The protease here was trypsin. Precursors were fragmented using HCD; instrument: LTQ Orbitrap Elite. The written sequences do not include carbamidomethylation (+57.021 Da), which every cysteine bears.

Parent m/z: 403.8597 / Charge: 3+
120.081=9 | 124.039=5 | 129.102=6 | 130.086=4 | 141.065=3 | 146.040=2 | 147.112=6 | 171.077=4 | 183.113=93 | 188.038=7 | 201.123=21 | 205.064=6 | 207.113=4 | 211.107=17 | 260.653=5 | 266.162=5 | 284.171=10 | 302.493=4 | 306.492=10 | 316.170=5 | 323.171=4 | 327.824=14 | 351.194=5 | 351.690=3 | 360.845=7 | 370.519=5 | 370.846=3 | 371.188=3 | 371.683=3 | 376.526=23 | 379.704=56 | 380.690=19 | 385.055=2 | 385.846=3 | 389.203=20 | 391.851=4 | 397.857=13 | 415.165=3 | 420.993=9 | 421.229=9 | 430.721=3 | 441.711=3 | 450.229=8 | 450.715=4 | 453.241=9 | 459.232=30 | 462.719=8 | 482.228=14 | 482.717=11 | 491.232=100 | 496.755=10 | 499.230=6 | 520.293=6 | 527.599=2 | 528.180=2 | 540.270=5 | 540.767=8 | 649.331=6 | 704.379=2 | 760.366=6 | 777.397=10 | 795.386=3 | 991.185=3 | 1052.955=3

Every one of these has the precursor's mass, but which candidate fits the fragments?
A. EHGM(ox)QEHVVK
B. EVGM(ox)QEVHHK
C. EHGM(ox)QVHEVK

B: EVGM(ox)QEVHHK.

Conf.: firm
Fragment matches: 129.102 [y1-H2O], 130.086 [y1-NH3], 147.112 [y1], 201.123 [a2], 205.064 [internal-GM(ox)], 211.107 [b2-H2O], 260.653 [y4++], 266.162 [y2-H2O], 284.171 [y2], 316.170 [y5-H2O++], 327.824 [y8+++], 360.845 [y9+++], 380.690 [y6-NH3++], 389.203 [y6++], 397.857 [prec-H2O+++], 415.165 [b4-H2O], 421.229 [y3], 430.721 [y7-CH4SO++], 459.232 [y8-CH4SO++], 462.719 [y7++], 482.228 [y8-H2O++], 482.717 [y8-NH3++], 491.232 [y8++], 520.293 [y4], 540.767 [y9++], 649.331 [y5], 760.366 [y6-NH3], 777.397 [y6]